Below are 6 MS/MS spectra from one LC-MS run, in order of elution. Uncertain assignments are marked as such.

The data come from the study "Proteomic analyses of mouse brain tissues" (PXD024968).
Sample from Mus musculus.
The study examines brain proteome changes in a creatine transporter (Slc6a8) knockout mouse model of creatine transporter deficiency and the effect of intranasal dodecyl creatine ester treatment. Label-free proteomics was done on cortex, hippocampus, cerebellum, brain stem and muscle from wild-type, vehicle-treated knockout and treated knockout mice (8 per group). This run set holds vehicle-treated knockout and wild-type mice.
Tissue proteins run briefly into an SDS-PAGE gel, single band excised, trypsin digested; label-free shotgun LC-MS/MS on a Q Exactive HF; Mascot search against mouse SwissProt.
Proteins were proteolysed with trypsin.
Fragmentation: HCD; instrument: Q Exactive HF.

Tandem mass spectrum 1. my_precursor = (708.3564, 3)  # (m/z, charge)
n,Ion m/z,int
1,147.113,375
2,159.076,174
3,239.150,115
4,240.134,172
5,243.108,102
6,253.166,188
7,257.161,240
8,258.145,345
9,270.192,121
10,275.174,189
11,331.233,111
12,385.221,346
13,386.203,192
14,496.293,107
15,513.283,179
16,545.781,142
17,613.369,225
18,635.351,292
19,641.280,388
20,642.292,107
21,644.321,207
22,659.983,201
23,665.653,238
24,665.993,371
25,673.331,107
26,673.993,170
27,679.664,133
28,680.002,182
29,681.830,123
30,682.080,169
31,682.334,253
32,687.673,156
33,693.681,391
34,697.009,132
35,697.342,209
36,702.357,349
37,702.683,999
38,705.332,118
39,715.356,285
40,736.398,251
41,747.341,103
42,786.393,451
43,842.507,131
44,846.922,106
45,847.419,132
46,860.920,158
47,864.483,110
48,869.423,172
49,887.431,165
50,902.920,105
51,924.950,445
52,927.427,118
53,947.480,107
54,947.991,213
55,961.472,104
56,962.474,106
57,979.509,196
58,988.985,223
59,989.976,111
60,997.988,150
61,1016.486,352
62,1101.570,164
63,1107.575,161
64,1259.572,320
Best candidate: IRDQMAATEQDKTPLQQK, carrying a sodium ion in place of a proton (+21.982 Da) at an undetermined site (probable, 90%)
Species: Mus musculus
Measured neutral mass: 2122.047 Da
Annotated peaks: y1 at 147.113; b2-NH3 at 253.166; y2-H2O at 257.161; y2-NH3 at 258.145; b2 at 270.192; y2 at 275.174; b3 at 385.221; y3-NH3 at 386.203; b4 at 513.283; y9-NH3(2+) at 545.781; y5 at 613.369; b11(2+) at 641.280; b5 at 644.321; b6-H2O at 697.342; precursor-H2O(3+) at 702.357; precursor-NH3(3+) at 702.683; b12(2+) at 705.332; b6 at 715.356; b13-NH3(2+) at 747.341; b7 at 786.393; y7 at 842.507; b15(2+) at 860.920; b8-H2O at 869.423; b8 at 887.431; b16(2+) at 924.950; y16(2+) at 927.427; y8 at 979.509; b17(2+) at 988.985; b9 at 1016.486; y9 at 1107.575

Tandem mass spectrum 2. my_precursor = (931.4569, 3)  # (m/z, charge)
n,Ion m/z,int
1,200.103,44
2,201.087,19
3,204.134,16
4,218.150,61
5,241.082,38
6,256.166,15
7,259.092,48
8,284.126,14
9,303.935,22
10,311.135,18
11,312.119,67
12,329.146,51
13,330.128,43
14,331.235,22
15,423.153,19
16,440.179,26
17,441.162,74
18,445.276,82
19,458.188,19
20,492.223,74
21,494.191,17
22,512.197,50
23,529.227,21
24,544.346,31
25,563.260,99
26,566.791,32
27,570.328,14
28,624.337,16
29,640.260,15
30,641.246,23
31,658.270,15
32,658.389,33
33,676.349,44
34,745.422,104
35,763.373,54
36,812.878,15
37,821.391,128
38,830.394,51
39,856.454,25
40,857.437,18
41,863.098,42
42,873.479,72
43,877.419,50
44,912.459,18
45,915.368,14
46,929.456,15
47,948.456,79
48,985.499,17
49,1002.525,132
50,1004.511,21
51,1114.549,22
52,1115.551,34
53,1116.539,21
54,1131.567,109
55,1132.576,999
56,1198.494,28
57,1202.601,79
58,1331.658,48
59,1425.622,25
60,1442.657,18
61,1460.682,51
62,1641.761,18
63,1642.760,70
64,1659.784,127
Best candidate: unknown
Measured neutral mass: 2791.349 Da

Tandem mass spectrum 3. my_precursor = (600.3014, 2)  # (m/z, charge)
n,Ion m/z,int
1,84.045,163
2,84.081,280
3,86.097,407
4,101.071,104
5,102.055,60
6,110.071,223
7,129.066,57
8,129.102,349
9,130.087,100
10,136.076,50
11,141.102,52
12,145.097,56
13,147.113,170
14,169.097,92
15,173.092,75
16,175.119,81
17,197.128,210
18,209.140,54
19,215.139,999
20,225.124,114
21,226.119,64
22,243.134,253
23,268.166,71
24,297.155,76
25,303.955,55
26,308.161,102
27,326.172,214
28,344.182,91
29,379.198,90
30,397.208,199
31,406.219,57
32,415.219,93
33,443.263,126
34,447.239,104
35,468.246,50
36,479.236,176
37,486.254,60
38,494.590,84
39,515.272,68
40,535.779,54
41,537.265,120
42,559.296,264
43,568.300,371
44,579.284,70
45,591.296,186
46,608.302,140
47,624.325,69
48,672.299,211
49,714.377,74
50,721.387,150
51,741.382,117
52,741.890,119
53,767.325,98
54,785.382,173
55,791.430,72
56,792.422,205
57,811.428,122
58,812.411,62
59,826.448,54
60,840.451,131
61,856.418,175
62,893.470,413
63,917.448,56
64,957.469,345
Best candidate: TLAESMGIEVK plus a sodium ion in place of a proton (+21.982 Da), site not determined (unlikely, 35%)
Measured neutral mass: 1198.588 Da
Annotated peaks: imm E-H2O at 84.045; imm K-NH3 at 84.081; imm L/I at 86.097; imm E at 102.055; y1-H2O at 129.102; y1-NH3 at 130.087; y1 at 147.113; b2-H2O at 197.128; b2 at 215.139; b3-H2O at 268.166; y3-H2O at 379.198; y3 at 397.208; b4 at 415.219; precursor-H2O(2+) at 591.296; b7-H2O at 672.299; y7 at 785.382

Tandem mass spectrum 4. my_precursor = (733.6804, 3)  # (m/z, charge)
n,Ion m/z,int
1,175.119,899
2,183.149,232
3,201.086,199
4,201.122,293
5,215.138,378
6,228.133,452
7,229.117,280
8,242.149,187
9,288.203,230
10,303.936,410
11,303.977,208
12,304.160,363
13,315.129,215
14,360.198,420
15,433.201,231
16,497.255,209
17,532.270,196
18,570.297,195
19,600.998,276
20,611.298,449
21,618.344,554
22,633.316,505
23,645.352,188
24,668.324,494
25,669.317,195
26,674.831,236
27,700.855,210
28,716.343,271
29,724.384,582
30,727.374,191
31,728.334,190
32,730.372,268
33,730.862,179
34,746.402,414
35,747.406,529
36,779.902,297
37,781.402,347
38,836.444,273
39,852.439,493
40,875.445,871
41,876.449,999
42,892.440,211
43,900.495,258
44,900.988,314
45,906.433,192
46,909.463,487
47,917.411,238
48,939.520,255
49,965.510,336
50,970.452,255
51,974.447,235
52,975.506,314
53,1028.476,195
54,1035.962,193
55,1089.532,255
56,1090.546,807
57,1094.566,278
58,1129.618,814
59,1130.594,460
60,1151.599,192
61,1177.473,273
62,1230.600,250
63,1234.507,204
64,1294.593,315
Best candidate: KMEGDLNEM(+57.02)EIQLNHANR (possible, 55%) or KMEGDLNEME(+57.02)IQLNHANR (unlikely, 5%)
Measured neutral mass: 2198.019 Da
Annotated peaks (first sequence): y1 at 175.119; y3 at 360.198; y4 at 497.255; y5 at 611.298; y6 at 724.384; y7 at 852.439; b8 at 917.411; y8 at 965.510; y16(2+) at 970.452; y17(2+) at 1035.962; y9 at 1094.566; b10 at 1234.507

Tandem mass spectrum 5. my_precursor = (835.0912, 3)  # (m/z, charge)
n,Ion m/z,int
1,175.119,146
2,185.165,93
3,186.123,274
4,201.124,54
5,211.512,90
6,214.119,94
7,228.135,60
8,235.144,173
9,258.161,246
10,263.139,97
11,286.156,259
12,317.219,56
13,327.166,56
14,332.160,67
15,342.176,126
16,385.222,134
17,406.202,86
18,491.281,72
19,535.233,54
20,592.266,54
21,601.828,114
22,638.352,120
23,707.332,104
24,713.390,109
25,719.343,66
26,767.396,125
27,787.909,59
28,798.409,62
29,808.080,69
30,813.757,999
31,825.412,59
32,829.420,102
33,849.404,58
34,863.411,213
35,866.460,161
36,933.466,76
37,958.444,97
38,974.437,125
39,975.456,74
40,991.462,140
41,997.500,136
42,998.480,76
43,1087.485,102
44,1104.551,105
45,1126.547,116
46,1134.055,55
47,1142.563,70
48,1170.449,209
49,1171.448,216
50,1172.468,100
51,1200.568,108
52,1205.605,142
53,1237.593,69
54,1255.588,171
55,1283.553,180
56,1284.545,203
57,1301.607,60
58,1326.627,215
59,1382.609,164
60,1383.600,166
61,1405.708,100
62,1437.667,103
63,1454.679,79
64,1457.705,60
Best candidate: TKTGVGYPQ(+0.98)LSAVIEC(+57.02)ADSAHGLK (possible, 55%) or TKTGVGYPQLSAVIEC(+57.02)ADSAHGLK picked at isotope +1 (unlikely, 35%)
Species: Mus musculus
Measured neutral mass: 2502.252 Da
Annotated peaks (first sequence): b5-H2O(2+) at 235.144; y3 at 317.219; y8 at 798.409; precursor-NH3(3+) at 829.420; b9 at 933.466; y9 at 958.444; y10 at 1087.485; y11 at 1200.568; y14 at 1457.705

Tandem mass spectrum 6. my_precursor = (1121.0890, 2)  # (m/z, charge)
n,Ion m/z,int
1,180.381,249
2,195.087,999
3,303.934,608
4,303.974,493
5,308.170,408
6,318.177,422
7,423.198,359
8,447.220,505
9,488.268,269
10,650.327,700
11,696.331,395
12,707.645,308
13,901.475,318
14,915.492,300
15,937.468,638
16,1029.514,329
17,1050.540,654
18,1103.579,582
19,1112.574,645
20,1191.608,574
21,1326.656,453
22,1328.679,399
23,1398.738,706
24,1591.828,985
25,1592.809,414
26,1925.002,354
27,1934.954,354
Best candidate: GHLDNISNNLLIGAINIENGK and a sodium ion in place of a proton (+21.982 Da), position not fixed by the fragments (possible, 40%)
Measured neutral mass: 2240.163 Da
Annotated peaks: b2 at 195.087; b3 at 308.170; y3 at 318.177; b4 at 423.198; b6 at 650.327; y6 at 696.331; y17-NH3(2+) at 901.475; y9 at 937.468; y10 at 1050.540; precursor-NH3(2+) at 1112.574; b11 at 1191.608; y15 at 1591.828